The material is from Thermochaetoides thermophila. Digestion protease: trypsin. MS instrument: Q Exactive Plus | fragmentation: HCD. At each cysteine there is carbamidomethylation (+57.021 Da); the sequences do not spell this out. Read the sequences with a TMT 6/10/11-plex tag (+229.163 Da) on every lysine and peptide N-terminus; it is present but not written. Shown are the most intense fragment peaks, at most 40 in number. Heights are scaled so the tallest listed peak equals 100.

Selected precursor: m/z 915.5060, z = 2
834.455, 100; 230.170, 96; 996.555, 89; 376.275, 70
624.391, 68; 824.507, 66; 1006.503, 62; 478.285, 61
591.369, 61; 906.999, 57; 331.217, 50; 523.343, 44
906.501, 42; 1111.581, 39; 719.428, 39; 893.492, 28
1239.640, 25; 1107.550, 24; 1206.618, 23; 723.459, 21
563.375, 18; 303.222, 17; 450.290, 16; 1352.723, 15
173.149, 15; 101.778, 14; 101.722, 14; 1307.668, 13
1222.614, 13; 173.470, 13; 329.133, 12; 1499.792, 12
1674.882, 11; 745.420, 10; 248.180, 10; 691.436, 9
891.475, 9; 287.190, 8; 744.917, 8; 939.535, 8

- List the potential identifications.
  TFLQDGDTVTFK, probability 0.99

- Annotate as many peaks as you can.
  intact tag	230.170
a1	303.222
b1	331.217
y1	376.275
a2	450.290
b2	478.285
y2	523.343
a3	563.375
b3	591.369
y3	624.391
a4	691.436
b4	719.428
y4	723.459
y5	824.507
b5	834.455
b6	891.475
p-H2O^2+	906.501
p-NH3^2+	906.999
y6	939.535
y7	996.555
b7	1006.503
b8	1107.550
y8	1111.581
b9	1206.618
y9-NH3	1222.614
y9	1239.640
b10	1307.668
y10	1352.723
y11	1499.792